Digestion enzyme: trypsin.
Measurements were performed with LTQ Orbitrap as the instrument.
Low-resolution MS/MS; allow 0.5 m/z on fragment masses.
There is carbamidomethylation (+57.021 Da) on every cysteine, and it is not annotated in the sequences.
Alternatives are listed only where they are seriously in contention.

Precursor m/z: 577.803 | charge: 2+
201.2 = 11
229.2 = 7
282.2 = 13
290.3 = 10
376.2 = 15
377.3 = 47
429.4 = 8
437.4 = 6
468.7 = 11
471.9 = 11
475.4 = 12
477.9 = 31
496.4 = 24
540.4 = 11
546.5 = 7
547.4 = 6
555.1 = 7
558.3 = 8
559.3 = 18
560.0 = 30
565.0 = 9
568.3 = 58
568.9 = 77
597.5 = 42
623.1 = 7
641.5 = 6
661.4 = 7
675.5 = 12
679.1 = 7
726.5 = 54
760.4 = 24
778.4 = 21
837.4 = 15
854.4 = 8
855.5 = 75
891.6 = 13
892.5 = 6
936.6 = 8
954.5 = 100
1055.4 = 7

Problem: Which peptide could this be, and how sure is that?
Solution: VTVEETLSDR[+6.0201] 0.99

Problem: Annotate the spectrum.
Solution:
954.5 y8
568.9 precursor-18(2+)
855.5 y7
726.5 y6
597.5 y5
477.9 y8(2+)
496.4 y4
837.4 y7-18
282.2 b3-18
201.2 b2
540.4 b5-18
290.3 y5-18(2+)
429.4 b4
558.3 b5
936.6 y8-18
641.5 b6-18